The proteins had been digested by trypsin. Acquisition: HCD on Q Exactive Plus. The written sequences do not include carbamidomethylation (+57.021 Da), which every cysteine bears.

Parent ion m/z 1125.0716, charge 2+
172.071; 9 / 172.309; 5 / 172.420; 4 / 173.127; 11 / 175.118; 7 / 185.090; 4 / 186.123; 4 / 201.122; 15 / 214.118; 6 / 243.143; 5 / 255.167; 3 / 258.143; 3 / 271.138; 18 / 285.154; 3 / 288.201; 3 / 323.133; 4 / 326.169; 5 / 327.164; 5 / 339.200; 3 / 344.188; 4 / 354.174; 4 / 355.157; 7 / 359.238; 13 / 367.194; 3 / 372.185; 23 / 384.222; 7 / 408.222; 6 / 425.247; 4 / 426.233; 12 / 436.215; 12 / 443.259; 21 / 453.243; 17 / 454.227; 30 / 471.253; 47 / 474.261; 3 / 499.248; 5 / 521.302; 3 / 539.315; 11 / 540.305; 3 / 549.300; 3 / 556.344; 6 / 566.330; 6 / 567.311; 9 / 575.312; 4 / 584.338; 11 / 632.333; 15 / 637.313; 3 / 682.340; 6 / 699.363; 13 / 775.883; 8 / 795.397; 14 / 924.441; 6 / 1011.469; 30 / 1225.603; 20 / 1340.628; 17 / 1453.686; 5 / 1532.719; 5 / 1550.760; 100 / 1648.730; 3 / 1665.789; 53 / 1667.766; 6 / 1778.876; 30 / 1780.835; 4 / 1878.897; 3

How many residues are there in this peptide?
Number of residues: 21.

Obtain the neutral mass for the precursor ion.
2248.129 Da, obtained as 2 × (m/z − 1.00728).

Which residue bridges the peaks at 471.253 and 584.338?
The separation is 113.085, consistent with leucine or isoleucine (L/I) at residue mass 113.084.

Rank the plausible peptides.
SLGNVIDPLDTISEYGTDALR
Probability: 0.99

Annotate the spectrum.
172.07	int(GN)
173.13	a2
175.12	y1
186.12	int(NV-CO)
201.12	b2
214.12	int(NV)
258.14	b3
271.14	int(GNV)
285.15	int(LGN)
288.20	y2
326.17	int(IDP)
344.19	a4
354.17	b4-H2O
355.16	b4-NH3
359.24	y3
372.19	b4
384.22	int(LGNV)
443.26	a5
453.24	b5-H2O
454.23	b5-NH3
471.25	b5
474.26	y4
556.34	a6
566.33	b6-H2O
567.31	b6-NH3
575.31	y5
584.34	b6
632.33	y6
682.34	b7-NH3
699.36	b7
775.88	y14(2+)
795.40	y7
924.44	y8
1011.47	y9
1225.60	y11
1340.63	y12
1550.76	y14
1665.79	y15
1778.88	y16

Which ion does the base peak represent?
Peak at m/z 1550.760, assigned y14: the last 14 residues (PLDTISEYGTDALR), charge 1+.

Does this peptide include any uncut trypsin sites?
No missed sites.

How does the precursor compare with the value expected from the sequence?
m/z (calc) = 1125.0684; error = +2.8 ppm.

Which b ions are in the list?
b2, b3, b4, b5, b6 and b7.